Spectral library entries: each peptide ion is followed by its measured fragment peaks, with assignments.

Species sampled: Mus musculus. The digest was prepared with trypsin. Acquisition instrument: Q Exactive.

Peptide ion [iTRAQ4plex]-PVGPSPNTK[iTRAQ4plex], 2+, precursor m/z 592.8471
[110.07,106],
[145.11,300] cleaved tag,
[145.11,34],
[158.09,34],
[161.10,31],
[163.12,37],
[175.12,162],
[185.09,26],
[212.10,31],
[216.15,30],
[218.16,33],
[228.18,88],
[242.16,95] b1+,
[246.16,42],
[246.19,37],
[277.14,114],
[291.21,1000] y1+,
[305.14,220],
[310.18,41],
[313.24,102] a2+,
[315.21,26],
[331.17,36],
[341.23,70] b2+,
[348.18,37],
[374.25,26] y2-H2O+,
[376.18,117],
[392.26,174] y2+,
[398.25,69] b3+,
[404.30,89],
[406.24,217],
[416.26,27],
[431.24,32],
[433.20,25],
[435.21,60],
[438.23,28],
[445.20,314],
[456.24,56],
[463.21,265],
[491.20,91],
[493.31,30],
[506.31,34] y3+,
[517.27,30],
[535.29,27],
[548.30,71],
[557.27,40],
[558.28,132],
[574.30,39],
[576.29,48],
[582.34,39] b5+,
[586.33,30] y4-NH3+,
[603.36,389] y4+,
[690.39,55] y5+,
[700.36,28],
[740.37,39],
[745.42,38],
[787.44,92] y6+,
[802.42,27],
[827.44,34] y7-NH3+,
[844.47,248] y7+,
[943.53,51] y8+,
[1022.58,32],
[1023.57,47],
[1039.52,46],
[1040.59,337]
Posterior probability: 99%